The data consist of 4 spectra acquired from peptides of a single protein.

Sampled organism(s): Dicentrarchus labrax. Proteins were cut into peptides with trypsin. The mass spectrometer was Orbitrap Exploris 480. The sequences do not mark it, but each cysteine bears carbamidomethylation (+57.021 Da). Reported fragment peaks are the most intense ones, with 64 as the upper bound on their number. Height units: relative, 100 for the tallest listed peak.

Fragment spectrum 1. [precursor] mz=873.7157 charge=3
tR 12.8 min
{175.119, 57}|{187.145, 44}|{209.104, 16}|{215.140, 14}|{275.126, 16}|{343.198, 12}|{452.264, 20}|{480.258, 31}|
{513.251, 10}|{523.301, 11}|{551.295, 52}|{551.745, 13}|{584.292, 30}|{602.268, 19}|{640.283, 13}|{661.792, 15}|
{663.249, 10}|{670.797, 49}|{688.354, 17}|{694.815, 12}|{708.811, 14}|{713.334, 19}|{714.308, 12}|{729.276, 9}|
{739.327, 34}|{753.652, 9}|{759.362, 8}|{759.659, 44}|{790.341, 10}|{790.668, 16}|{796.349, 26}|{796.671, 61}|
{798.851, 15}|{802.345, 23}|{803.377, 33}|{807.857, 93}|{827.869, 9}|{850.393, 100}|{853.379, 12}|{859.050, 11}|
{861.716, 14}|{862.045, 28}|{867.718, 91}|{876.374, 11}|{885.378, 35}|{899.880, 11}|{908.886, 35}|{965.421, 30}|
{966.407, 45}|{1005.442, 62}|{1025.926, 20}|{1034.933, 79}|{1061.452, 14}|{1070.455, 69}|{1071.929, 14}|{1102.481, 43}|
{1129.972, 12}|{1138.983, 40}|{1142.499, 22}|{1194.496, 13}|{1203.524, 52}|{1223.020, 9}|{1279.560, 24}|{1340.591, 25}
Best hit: TLQHAHDSDHHHTHDHEAGSGHR (confident)
Assignments: 850.393 is y8, 807.857 is y14++, 867.718 is p-H2O+++, 1034.933 is y18++, 1070.455 is y19++, 1005.442 is b9, 175.119 is y1, 1203.524 is y11, 551.295 is b5, 670.797 is y12++, 966.407 is y17++, 187.145 is a2, 759.659 is y20+++, 1102.481 is y10, 1138.983 is y20++, 908.886 is y16++, 885.378 is b15++, 739.327 is y13++, 803.377 is b7, 480.258 is b4, 584.292 is y6, 965.421 is y9, 1340.591 is y12, 1279.560 is b11, 802.345 is y21+++, 1142.499 is b10, 452.264 is a4, 1025.926 is y18-H2O++, 713.334 is y7, 602.268 is y11++, 688.354 is b6, 209.104 is int(HA), 275.126 is int(HH), 798.851 is y14-H2O++, 661.792 is y12-H2O++, 708.811 is b12++, 215.140 is b2, 1061.452 is y19-H2O++, 1194.496 is y21-NH3++, 551.745 is y10++, 640.283 is b11++, 1129.972 is y20-H2O++, 343.198 is b3, 523.301 is a5, 876.374 is b15-H2O++, 899.880 is y16-H2O++, 513.251 is y5, 1223.020 is b22++, 827.869 is b14++

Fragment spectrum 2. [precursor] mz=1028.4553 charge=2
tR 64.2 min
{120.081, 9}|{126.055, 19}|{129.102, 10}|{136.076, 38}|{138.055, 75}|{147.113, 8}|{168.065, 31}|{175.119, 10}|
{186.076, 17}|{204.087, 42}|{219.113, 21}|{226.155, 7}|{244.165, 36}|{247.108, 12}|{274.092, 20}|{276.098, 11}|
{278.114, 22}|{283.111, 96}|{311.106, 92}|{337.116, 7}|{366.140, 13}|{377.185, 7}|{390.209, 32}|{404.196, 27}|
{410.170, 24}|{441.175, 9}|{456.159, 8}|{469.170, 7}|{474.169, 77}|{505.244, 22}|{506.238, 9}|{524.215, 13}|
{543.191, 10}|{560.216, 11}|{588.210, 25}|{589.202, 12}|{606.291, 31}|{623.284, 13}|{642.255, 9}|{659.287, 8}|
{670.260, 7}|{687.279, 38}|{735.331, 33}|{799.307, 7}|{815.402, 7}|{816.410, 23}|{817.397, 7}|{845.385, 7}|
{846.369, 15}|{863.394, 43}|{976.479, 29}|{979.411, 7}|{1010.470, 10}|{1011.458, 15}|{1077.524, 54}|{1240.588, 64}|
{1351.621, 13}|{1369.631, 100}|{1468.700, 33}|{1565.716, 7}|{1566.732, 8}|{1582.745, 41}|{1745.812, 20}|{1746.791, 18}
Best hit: M[+15.9949]YYNVEYTIQETTCPK (confident)
Assignments: 1369.631 is y11, 283.111 is a2, 311.106 is b2, 474.169 is b3, 1240.588 is y10, 1077.524 is y9, 863.394 is y7, 1582.745 is y13, 136.076 is imm(Y), 687.279 is b5, 244.165 is y2, 1468.700 is y12, 735.331 is y6, 606.291 is y5, 976.479 is y8, 404.196 is y3, 588.210 is b4, 410.170 is b3-CH4SO, 278.114 is int(YN), 505.244 is y4, 1745.812 is y14, 846.369 is y7-NH3, 524.215 is b4-CH4SO, 623.284 is b5-CH4SO, 1351.621 is y11-H2O, 247.108 is b2-CH4SO, 560.216 is a4, 129.102 is y1-H2O, 441.175 is int(YYN), 147.113 is y1, 659.287 is a5, 456.159 is b3-H2O, 1566.732 is y13-NH3 isotope, 670.260 is b5-NH3, 377.185 is int(YNV), 845.385 is y7-H2O, 1565.716 is y13-NH3, 226.155 is y2-H2O

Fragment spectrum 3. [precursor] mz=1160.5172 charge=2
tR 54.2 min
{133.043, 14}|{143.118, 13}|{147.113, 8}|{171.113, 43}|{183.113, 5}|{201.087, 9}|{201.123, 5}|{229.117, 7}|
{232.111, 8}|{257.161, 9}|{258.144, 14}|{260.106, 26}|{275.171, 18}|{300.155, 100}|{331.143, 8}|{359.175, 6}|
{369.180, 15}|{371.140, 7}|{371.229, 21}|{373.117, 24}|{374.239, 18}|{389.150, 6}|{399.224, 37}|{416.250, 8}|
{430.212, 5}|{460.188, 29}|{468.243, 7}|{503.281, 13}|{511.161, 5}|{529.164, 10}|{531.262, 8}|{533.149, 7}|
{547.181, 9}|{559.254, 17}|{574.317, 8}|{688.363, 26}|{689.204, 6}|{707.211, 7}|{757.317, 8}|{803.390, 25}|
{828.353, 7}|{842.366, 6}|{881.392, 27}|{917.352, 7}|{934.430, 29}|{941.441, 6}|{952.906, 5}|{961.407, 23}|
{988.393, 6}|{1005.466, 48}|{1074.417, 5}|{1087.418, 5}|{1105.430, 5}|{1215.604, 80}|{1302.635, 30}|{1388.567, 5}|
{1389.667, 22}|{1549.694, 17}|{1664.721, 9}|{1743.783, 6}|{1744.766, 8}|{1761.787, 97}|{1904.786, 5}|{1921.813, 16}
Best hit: VAEVCPDCSSPIAMDNAEVQK (confident)
Assignments: 300.155 is b3, 1761.787 is y16, 1215.604 is y11, 1005.466 is y9, 171.113 is b2, 399.224 is b4, 1302.635 is y12, 460.188 is int(AEVC), 934.430 is y8, 881.392 is y16++, 688.363 is y6, 260.106 is int(VC), 803.390 is y7, 373.117 is int(CPD), 961.407 is y17++, 1389.667 is y13, 371.229 is a4, 374.239 is y3, 275.171 is y2, 1549.694 is y14, 559.254 is b5, 1921.813 is y17, 133.043 is imm(C(cam)), 258.144 is y2-NH3, 143.118 is a2, 503.281 is y4, 1664.721 is y15, 547.181 is int(PDCSS), 201.087 is int(AE), 257.161 is y2-H2O, 531.262 is a5, 1744.766 is y16-NH3, 147.113 is y1, 232.111 is int(VC-CO), 574.317 is y5, 533.149 is int(CPDC), 371.140 is int(EVC-H2O), 229.117 is int(EV), 389.150 is int(EVC), 201.123 is int(EV-CO), 1904.786 is y17-NH3, 1087.418 is b10-H2O, 1105.430 is b10

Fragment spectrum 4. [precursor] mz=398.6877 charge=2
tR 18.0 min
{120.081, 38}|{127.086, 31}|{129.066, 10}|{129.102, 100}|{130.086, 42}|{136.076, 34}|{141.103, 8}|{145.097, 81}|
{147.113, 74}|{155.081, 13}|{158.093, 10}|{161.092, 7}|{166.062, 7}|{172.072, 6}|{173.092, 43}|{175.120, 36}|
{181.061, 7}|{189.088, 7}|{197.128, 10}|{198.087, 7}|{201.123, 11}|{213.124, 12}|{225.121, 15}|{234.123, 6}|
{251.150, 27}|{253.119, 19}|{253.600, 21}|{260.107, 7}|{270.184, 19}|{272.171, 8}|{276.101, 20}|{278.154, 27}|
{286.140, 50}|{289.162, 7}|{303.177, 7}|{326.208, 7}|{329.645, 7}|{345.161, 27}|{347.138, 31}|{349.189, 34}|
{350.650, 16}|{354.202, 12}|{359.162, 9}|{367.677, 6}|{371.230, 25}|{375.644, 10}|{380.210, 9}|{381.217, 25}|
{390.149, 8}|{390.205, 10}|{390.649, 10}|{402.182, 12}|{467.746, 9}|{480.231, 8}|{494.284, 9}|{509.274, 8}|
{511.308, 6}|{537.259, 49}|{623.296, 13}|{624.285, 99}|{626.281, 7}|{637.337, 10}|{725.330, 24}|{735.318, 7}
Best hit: ATSGMAMK (confident)
Assignments: 129.102 is y1-H2O, 624.285 is y6, 145.097 is a2, 147.113 is y1, 173.092 is b2, 130.086 is y1-NH3, 349.189 is y3, 347.138 is int(SGMA), 278.154 is y2, 725.330 is y7, 276.101 is int(SGM), 155.081 is b2-H2O, 480.231 is y4, 260.107 is int(GMA)

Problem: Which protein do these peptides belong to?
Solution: Cystatin fetuin-B-type domain-containing protein (A0A8P4G3X5).

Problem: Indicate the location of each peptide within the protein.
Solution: VAEVCPDCSSPIAMDNAEVQK (145-165), ATSGMAMK (192-199), MYYNVEYTIQETTCPK (200-215), TLQHAHDSDHHHTHDHEAGSGHR (317-339).

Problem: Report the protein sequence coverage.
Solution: Covered: 68 of 508 residues = 13%.